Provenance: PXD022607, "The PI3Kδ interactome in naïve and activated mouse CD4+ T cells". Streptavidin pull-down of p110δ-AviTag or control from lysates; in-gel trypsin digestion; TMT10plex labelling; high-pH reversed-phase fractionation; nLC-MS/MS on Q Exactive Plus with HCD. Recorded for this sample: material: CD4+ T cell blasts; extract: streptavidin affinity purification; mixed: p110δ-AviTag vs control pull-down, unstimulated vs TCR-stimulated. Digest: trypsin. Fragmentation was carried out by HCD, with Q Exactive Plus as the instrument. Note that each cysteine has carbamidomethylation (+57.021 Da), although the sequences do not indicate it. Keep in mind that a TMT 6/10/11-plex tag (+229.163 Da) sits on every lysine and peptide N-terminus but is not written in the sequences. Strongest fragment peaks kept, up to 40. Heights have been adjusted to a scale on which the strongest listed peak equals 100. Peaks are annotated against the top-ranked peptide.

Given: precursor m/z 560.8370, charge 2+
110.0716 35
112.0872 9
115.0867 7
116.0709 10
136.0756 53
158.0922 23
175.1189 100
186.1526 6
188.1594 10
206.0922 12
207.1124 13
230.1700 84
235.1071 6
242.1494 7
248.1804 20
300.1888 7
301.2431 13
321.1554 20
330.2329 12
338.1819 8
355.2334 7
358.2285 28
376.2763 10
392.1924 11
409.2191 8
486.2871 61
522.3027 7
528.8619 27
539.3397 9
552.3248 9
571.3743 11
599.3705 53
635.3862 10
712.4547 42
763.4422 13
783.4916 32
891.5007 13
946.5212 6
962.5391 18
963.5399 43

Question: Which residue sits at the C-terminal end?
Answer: R, arginine.

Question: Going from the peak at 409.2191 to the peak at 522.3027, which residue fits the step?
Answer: The difference is 113.0836, which corresponds to leucine or isoleucine (L/I), residue mass 113.0841.

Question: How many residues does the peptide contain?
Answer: Residue count: 7.

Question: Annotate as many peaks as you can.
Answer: 175.1189 [y1+], 338.1819 [y2+], 409.2191 [y3+], 522.3027 [y4+], 635.3862 [y5+], 763.4422 [y6+], 358.2285 [b1+], 486.2871 [b2+], 599.3705 [b3+], 712.4547 [b4+], 783.4916 [b5+], 158.0922 [y1-NH3+], 321.1554 [y2-NH3+], 392.1924 [y3-NH3+], 330.2329 [a1+], 571.3743 [a3+], 552.3248 [precursor-NH3++], 207.1124 [int AY-CO], 235.1071 [int AY], 242.1494 [int QL], 355.2334 [int QLL], 112.0872 [imm(R-NH3)], 136.0756 [imm(Y)], 230.1700 [cleaved tag]

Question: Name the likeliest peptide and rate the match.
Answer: QQLLAYR
Estimated probability: 99%